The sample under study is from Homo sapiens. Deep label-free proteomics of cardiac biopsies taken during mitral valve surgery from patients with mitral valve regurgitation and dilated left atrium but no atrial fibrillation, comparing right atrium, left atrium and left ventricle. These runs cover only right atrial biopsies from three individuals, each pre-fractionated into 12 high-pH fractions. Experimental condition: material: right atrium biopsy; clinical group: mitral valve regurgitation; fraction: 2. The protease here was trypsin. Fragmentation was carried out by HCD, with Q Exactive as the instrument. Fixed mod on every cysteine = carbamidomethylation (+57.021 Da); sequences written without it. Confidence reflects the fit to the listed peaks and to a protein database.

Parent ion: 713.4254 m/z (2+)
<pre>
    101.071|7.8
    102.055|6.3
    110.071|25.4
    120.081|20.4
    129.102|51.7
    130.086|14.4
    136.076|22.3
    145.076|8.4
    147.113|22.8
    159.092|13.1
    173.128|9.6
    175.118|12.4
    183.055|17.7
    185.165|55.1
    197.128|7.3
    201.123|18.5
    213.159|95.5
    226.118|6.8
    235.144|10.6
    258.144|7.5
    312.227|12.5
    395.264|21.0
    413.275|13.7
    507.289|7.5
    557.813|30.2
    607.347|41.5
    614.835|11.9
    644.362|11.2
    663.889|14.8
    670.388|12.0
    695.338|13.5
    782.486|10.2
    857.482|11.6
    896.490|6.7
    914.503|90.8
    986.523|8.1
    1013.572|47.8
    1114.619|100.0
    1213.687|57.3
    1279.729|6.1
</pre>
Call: VLVTVGGRPGLTEK
Confidence: 99%
Molecular formula: C63H112N18O19
Calculated monoisotopic mass: 1424.8351 Da
Precursor error: +0.8 ppm
Explained intensity: 79%
Cleavages seen: 8 of 13
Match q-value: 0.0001
Protein's organism: Homo sapiens
Measured neutral mass: 1424.836 Da
Stretches of unproven order: G7-R8, P9-E13
Assigned peaks:
y1	147.113
y6	644.362
y8	857.482
y9	914.503
y10	1013.572
y10++	507.289
y11	1114.619
y11++	557.813
y12	1213.687
y12++	607.347
y13++	663.889
b2	213.159
b3	312.227
b4	413.275
b8	782.486
b13	1279.729
y1-H2O	129.102
y1-NH3	130.086
y2-H2O	258.144
y9-H2O	896.490
b4-H2O	395.264
a2	185.165
int VT-CO	173.128
int VT	201.123
E immonium	102.055